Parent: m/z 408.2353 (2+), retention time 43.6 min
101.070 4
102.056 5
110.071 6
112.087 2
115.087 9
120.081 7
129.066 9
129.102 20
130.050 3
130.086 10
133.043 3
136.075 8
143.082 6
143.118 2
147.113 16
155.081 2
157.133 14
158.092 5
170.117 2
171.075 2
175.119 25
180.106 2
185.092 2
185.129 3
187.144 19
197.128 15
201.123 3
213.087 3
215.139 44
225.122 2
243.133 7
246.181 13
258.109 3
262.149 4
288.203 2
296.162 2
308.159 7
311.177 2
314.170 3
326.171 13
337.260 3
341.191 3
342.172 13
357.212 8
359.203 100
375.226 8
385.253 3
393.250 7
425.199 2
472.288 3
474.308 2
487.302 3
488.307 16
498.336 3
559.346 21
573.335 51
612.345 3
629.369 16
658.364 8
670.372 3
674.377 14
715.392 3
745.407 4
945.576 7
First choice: EITIPSR, very high
Mods: none
Chemical formula: C35H62N10O12
Share of listed intensity explained: 44%
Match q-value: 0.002
Order taken from the database: E1-I2
Peak assignments:
102.06 a(1)
112.09 imm. R-NH3
158.09 y(1)-NH3
175.12 y(1)
185.09 int. PS
215.14 a(2)
225.12 b(2)-H2O
243.13 b(2)
262.15 y(2)
326.17 b(3)-H2O
341.19 y(3)-H2O
359.20 y(3)
472.29 y(4)
573.34 y(5)

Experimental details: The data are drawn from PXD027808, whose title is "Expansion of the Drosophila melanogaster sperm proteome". The sample was obtained from Drosophila melanogaster. Sample details: strain: w1118; material: sperm from seminal vesicles; time: 7 days old; medium: cornmeal medium. The digestion used trypsin. MS/MS acquired on Q Exactive.